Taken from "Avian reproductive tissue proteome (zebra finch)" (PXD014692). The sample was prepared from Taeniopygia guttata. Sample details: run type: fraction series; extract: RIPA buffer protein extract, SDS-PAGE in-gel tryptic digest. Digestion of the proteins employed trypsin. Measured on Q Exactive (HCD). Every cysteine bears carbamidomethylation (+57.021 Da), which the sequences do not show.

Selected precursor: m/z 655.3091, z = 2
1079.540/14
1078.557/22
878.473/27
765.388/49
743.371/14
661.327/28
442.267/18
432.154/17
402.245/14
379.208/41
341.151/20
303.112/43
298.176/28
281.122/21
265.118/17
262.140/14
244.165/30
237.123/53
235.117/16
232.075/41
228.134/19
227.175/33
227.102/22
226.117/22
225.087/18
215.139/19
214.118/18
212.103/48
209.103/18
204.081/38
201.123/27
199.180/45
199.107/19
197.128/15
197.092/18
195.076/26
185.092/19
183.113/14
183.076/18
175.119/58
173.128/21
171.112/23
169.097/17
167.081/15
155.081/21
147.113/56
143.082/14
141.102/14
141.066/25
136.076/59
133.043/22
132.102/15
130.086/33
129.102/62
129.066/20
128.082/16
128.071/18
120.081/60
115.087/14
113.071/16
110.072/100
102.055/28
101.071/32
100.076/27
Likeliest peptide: CAAELGLTN(deam)GFR
Certainty: 98%
Explained intensity: 25% | Cleavages seen: 6 of 11 | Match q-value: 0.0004 | Measured neutral mass: 1308.604 Da | Order not fixed by the main ion series: C1-A2, G6-N9, G10-F11
Assigned peaks: 175.12 y(1), 379.21 y(3), 765.39 y(7), 878.47 y(8), 1078.56 y(10), 232.08 b(2), 303.11 b(3), 432.15 b(4), 133.04 a(1), 204.08 a(2), 102.06 imm. E, 120.08 imm. F